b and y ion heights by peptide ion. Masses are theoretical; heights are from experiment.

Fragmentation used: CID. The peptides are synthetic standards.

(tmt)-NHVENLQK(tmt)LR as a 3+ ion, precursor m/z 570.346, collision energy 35
[1228.757:2](y8) [1129.689:4](y7) [1064.569:1](b7) [1000.646:6](y6) [936.510:5](b6) [886.604:2](y5) [823.426:5](b5) [773.519:7](y4) [767.959:49](b9^2) [711.417:41](b8^2)
[709.383:36](b4) [683.412:46](y9^2) [645.461:5](y3) [614.882:13](y8^2) [580.340:13](b3) [565.348:1](y7^2) [532.788:10](b7^2) [500.827:100](y6^2) [481.272:34](b2) [468.759:30](b6^2)
[443.805:11](y5^2) [412.217:37](b5^2) [387.263:3](y4^2) [355.195:12](b4^2) [344.213:15](b1) [323.234:2](y3^2) [290.674:6](b3^2) [288.203:4](y2) [241.140:3](b2^2) [175.119:8](y1)

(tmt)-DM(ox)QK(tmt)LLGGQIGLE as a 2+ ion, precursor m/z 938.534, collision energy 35
[1203.717:11](b6) [1090.633:11](b5) [865.008:100](b12^2) [808.466:72](b11^2) [786.436:6](y8) [779.955:33](b10^2) [766.439:17](y12^2) [723.413:78](b9^2) [692.922:11](y11^2) [659.384:6](b8^2)
[602.362:17](b6^2) [345.197:11](b1)

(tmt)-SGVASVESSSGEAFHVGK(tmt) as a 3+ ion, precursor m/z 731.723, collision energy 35
[1524.738:20](b14) [1377.670:12](b13) [1306.632:16](b12) [1177.590:4](b11) [1160.626:4](y9) [1120.568:6](b10) [1073.594:5](y8) [1033.536:8](b9) [1016.573:6](y7) [946.504:11](b8)
[938.984:5](y17^2) [910.473:5](y16^2) [909.447:14](b17^2) [887.530:12](y6) [880.936:67](b16^2) [860.939:22](y15^2) [859.472:33](b7) [831.402:100](b15^2) [825.420:4](y14^2) [816.493:29](y5)
[781.904:4](y13^2) [669.424:60](y4) [667.849:10](y11^2) [631.361:25](b5) [624.333:11](y10^2) [580.817:6](y9^2) [544.329:13](b4) [537.301:6](y8^2) [532.366:61](y3) [508.790:4](y7^2)
[473.292:27](b3) [444.269:8](y6^2) [433.297:100](y2) [408.750:7](y5^2) [376.276:30](y1) [374.224:1](b2) [335.216:14](y4^2) [317.202:1](b1)

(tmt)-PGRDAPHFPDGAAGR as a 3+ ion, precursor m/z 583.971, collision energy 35
[1095.533:6](y11) [1024.496:1](y10) [960.521:6](b7) [927.443:3](y9) [790.384:13](y8) [788.397:21](b14^2) [759.886:10](b13^2) [726.410:11](b5) [724.368:7](b12^2) [712.345:4](y14^2)
[688.849:6](b11^2) [683.834:4](y13^2) [660.338:54](b10^2) [655.372:14](b4) [643.316:64](y7) [605.784:4](y12^2) [602.825:7](b9^2) [554.298:79](b8^2) [548.270:100](y11^2) [546.263:17](y6)
[540.346:37](b3) [512.752:7](y10^2) [480.764:57](b7^2) [464.225:6](y9^2) [431.236:57](y5) [412.235:4](b6^2) [395.696:4](y8^2) [384.244:3](b2) [374.215:1](y4) [363.708:7](b5^2)
[328.190:20](b4^2) [327.223:1](b1) [322.162:6](y7^2) [270.676:1](b3^2) [175.119:4](y1)

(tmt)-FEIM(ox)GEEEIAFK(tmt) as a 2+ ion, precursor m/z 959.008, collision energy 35
[1541.740:29](b11) [1540.777:12](y11) [1411.734:21](y10) [1394.671:42](b10) [1323.634:39](b9) [1298.650:23](y9) [1210.550:39](b8) [1151.615:74](y8) [1094.593:19](y7) [1081.507:19](b7)
[965.551:29](y6) [836.508:37](y5) [823.422:18](b5) [770.892:3](y11^2) [766.401:29](b4) [707.465:67](y4) [706.371:3](y10^2) [619.365:73](b3) [594.381:79](y3) [576.311:3](y8^2)
[547.800:1](y7^2) [523.344:76](y2) [506.281:100](b2) [483.279:1](y6^2) [377.239:32](b1) [376.276:62](y1)

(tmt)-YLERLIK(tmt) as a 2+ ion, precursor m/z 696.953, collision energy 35
[1017.629:52](b6) [1000.672:41](y6) [904.545:25](b5) [887.588:28](y5) [791.461:37](b4) [758.545:67](y4) [635.360:92](b3) [602.444:72](y3) [509.318:11](b6^2) [506.318:28](b2)
[500.839:20](y6^2) [489.360:45](y2) [452.776:9](b5^2) [444.297:2](y5^2) [396.234:13](b4^2) [393.234:37](b1) [379.776:40](y4^2) [376.276:100](y1)